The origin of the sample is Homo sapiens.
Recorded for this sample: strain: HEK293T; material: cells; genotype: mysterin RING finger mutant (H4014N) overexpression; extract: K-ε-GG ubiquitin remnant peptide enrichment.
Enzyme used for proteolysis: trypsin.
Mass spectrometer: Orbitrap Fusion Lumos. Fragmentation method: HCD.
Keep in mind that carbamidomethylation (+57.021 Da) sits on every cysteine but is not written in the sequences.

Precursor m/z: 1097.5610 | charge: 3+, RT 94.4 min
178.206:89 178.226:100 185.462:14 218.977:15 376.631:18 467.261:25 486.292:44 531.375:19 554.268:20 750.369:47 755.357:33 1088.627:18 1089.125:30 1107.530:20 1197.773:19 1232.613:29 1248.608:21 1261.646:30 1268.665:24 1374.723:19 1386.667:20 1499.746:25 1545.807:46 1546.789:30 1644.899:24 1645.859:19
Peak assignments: y4 486.29; y10 1261.65; y11 +L 1374.72; y13 +GN 1545.81; y14 +V 1644.90; y22^2+ 1268.67; b7 755.36; b13 1386.67; b14 +L 1499.75; b14^2+ 750.37; b11-H2O 1107.53; b11-H2O^2+ 554.27
Interpretation: [-17.0265]-QKVEGTEPTTAFNLFVGNLNFNK[+114.0429]SAPELK
Certainty: very likely
Modified residues: cyclisation to pyroglutamate on the N-terminus and a diglycine remnant of ubiquitin on K23
Calculated monoisotopic mass: 3289.6619 Da
Precursor mass error: -0.2 ppm
Backbone bonds with an ion: 8 of 28
Protein match: Nucleolin (NCL, P19338)
Position in protein: 296-324
Precursor neutral mass: 3289.661 Da
Stretches of unproven order: Q1-E7, P8-N13, G17-N18, N20-A25, P26-K29